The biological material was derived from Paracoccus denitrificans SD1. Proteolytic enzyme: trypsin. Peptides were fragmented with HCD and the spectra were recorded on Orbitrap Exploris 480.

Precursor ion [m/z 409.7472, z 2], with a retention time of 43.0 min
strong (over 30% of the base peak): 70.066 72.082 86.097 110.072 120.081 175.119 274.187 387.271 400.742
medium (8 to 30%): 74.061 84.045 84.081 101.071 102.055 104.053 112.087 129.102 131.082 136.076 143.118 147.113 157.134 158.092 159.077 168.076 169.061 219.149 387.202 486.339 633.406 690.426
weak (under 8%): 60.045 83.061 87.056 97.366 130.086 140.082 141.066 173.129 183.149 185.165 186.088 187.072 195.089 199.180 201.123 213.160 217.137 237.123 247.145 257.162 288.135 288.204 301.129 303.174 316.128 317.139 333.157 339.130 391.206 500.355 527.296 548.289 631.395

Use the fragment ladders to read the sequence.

With a charge of 2+, the precursor at m/z 409.7472 amounts to 817.480 Da as a neutral molecule.

y series, read from the C-terminus, starting from water plus a proton (19.018):
y1 175.119: +156.101 = R
y2 274.187: +99.068 = V
y3 387.271: +113.084 = L/I
y4 486.339: +99.068 = V
y5 633.406: +147.067 = F
y6 690.426: +57.020 = G
Interval from the last y ion to the full peptide (MH+): 128.06 = Q

Reading the b ions from the N-terminus, with a proton (1.007) as the start:
b2 186.088: +185.081 = a mass that would fit A + N, or G + Q
b3 333.157: +147.069 = F

The peptide assignment is QGFVIVR, for which the calculated mass is 817.481 Da. The steps do not tell L from I, so the letters chosen there are not shown by the ladders.

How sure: 0.99
Marked peaks:
- imm. V, 72.082
- imm. Q-17, 84.045
- imm. L/I, 86.097
- a1, 101.071
- imm. R-17, 112.087
- imm. F, 120.081
- a2, 158.092
- b2-18, 168.076
- b2-17, 169.061
- y1, 175.119
- int(VI-28), 185.165
- b2, 186.088
- int(VI), 213.160
- int(FV-28), 219.149
- int(FV), 247.145
- y2-17, 257.162
- y2, 274.187
- b3-17, 316.128
- b3, 333.157
- y3, 387.271
- precursor-18(2+), 400.742
- y4, 486.339
- b5-18, 527.296
- y5, 633.406
- y6, 690.426